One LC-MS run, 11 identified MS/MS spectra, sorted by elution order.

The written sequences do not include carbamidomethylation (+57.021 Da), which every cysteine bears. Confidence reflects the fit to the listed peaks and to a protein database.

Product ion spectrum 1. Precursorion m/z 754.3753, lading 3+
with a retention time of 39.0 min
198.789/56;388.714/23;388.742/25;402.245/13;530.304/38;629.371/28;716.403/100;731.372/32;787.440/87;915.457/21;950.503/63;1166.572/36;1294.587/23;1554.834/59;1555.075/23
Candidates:
1. QPAPKPEPSYSEYASVQVQR 90%
Species: Bos taurus
Order not fixed by the main ion series: Q1-Y10, S11-E12, V18-R20
Fragment annotation:
402.245  y3
530.304  y4
629.371  y5
716.403  y6
731.372  b7-NH3
787.440  y7
915.457  b9-NH3
950.503  y8
1166.572  y10
1294.587  b12-NH3

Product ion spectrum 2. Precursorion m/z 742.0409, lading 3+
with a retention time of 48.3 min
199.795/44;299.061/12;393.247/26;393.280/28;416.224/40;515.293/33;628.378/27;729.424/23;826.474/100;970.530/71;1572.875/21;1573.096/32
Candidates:
1. TTVTTTMSSSSGLGSPTIVGSPR 90%
Species: Bos taurus
Order not fixed by the main ion series: T1-L13, G14-S15, G20-R23
Fragment annotation:
416.224  y4
515.293  y5
628.378  y6
729.424  y7
826.474  y8
970.530  y10

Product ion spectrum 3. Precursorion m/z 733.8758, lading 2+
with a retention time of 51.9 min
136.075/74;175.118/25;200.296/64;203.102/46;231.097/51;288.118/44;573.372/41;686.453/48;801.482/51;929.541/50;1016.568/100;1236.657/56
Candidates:
1. TEGYSGADISVIVR 99%
Species: Bos taurus
Order not fixed by the main ion series: T1-E2, G6-A7, S10-V13
Fragment annotation:
136.075  immonium Y
175.118  y1
203.102  a2
231.097  b2
288.118  b3
573.372  y5
686.453  y6
801.482  y7
929.541  y9
1016.568  y10
1236.657  y12

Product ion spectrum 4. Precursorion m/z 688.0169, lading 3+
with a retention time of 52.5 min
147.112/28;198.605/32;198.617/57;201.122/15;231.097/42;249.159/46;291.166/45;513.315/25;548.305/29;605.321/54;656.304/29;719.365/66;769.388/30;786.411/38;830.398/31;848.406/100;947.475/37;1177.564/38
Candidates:
1. QKGPDFLVTEVENGGSLGSK 90%
Order not fixed by the main ion series: Q1-L7, T9-E10, G15-L17, G18-S19
Fragment annotation:
147.112  y1
201.122  int(VT)
231.097  int(TE)
291.166  y3
548.305  y6
605.321  y7
656.304  b6-NH3
719.365  y8
769.388  b7-NH3
786.411  b7
830.398  y9-H2O
848.406  y9
947.475  y10
1177.564  y12

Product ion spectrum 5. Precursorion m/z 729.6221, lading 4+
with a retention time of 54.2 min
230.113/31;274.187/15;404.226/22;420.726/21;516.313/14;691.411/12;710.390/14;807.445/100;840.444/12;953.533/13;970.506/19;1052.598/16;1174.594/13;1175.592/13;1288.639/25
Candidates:
1. TQPLQHHNLLVCSVNGFYPGHIEVR 90%
Order not fixed by the main ion series: T1-Q2, P3-V14, G16-F17, G20-H21, I22-E23, V24-R25
Fragment annotation:
230.113  b2
274.187  y2
404.226  y7^2+
516.313  y4
710.390  y6
807.445  y7
970.506  y8
1174.594  y10
1175.592  y10 iso1
1288.639  y11

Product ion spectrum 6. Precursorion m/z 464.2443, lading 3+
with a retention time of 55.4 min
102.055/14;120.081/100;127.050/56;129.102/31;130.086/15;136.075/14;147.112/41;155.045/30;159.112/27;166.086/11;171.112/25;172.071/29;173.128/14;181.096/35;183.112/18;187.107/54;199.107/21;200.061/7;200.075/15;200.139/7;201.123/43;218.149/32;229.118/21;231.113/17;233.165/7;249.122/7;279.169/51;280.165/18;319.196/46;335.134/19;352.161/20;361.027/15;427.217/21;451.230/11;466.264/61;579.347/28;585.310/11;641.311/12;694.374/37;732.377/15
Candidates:
1. GNPTVEVDLFTAK 99%
Species: Bos taurus
Order not fixed by the main ion series: G1-N2, P3-V7
Fragment annotation:
102.055  immonium E
120.081  immonium F
129.102  y1-H2O
130.086  y1-NH3
147.112  y1
155.045  b2-NH3
171.112  int(PT-CO)
172.071  b2
181.096  int(PT-H2O)
199.107  int(PT)
200.139  y2-H2O
201.123  y2-NH3
218.149  y2
229.118  int(VE)
231.113  int(FT-H2O)
249.122  int(FT)
319.196  y3
352.161  b4-H2O
427.217  int(PTVE)
451.230  b5-H2O
466.264  y4
579.347  y5
641.311  int(PTVEVD)
694.374  y6

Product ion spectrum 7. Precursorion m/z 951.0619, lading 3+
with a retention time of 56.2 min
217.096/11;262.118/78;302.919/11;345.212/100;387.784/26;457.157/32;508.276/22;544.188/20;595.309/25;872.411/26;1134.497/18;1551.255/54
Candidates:
1. FNISPDEDSSSYSSNSDFNYSYPTK 90%
Species: Bos taurus
Order not fixed by the main ion series: F1-N2, I3-S16, D17-F18, N19-Y20, P23-K25
Fragment annotation:
262.118  b2
345.212  y3
457.157  int(PDED)
508.276  y4
544.188  int(PDEDS)
595.309  y5
872.411  y7
1134.497  y9

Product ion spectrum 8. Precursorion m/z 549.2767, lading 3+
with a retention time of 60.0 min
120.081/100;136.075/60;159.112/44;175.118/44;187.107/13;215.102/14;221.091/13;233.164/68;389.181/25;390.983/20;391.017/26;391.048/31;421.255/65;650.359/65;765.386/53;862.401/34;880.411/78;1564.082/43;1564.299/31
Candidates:
1. FISVGYVDDTQFVR 90%
Order not fixed by the main ion series: F1-V7, T10-Q11, F12-V13
Fragment annotation:
120.081  immonium F
136.075  immonium Y
159.112  int(SV-CO)
175.118  y1
187.107  int(SV)
215.102  int(VD)
221.091  int(GY)
233.164  a2
421.255  y3
650.359  y5
765.386  y6
862.401  y7-H2O
880.411  y7

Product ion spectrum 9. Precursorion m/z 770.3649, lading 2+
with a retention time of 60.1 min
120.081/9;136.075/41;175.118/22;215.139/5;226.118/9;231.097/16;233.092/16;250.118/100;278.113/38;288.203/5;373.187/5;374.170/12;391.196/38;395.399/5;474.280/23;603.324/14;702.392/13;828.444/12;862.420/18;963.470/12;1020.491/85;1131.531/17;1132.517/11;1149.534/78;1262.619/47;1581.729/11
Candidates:
1. NYLEGTCVEWLR 99%
Order not fixed by the main ion series: N1-Y2
Fragment annotation:
136.075  immonium Y
175.118  y1
250.118  a2
278.113  b2
288.203  y2
373.187  b3-H2O
374.170  b3-NH3
391.196  b3
474.280  y3
603.324  y4
702.392  y5
862.420  y6
963.470  y7
1020.491  y8
1131.531  y9-H2O
1132.517  y9-NH3
1149.534  y9
1262.619  y10

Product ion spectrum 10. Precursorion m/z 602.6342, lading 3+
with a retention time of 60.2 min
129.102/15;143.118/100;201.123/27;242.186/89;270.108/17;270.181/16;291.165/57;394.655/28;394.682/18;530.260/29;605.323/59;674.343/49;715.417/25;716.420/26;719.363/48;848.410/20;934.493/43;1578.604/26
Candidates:
1. GPDFLVTEVENGGSLGSK 90%
Order not fixed by the main ion series: G1-D3, F4-L5, V6-V9, G12-L15, G16-K18
Fragment annotation:
129.102  y1-H2O
270.108  b3
291.165  y3
530.260  b5
605.323  y7
719.363  y8
848.410  y9

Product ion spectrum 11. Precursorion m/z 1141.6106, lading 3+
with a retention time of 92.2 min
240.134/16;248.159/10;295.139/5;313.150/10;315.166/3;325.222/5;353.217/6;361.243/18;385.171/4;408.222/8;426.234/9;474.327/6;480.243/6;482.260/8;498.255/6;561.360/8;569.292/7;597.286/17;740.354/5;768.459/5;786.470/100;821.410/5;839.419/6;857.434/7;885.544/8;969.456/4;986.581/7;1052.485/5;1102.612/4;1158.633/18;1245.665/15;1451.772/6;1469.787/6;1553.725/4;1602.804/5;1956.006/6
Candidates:
1. EATTLANGVLASLNLPAAIEDLSGDTVPQSILTK 90%
Species: Bos taurus
Order not fixed by the main ion series: E1-V9, L10-I19, E20-L22, G24-D25, P28-Q29, T33-K34
Fragment annotation:
240.134  int(PAA)
248.159  y2
295.139  int(PQS-H2O)
313.150  int(PQS)
315.166  int(SLN)
353.217  int(LPAA)
361.243  y3
385.171  b4-H2O
426.234  int(TVPQ)
474.327  y4
482.260  int(PAAIE)
498.255  b5-H2O
561.360  y5
569.292  b6-H2O
597.286  int(PAAIED)
740.354  b8-H2O
768.459  y7-H2O
786.470  y7
839.419  b9-H2O
857.434  b9
885.544  y8
986.581  y9
1158.633  y11
1245.665  y12
1451.772  b15-NH3
1602.804  y15

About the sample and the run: Species of origin: Bos taurus. Recorded for this sample: strain: TBL20 (BL20 infected with Theileria annulata Hissar); material: extracellular vesicles from culture supernatant; treatment: Theileria annulata infection; time: 12 hours conditioning; medium: RPMI with 20% EV-depleted fetal calf serum; extract: ultracentrifugation EV pellet, tryptic digest. Protein cleavage by trypsin. The measurements were made on Q Exactive.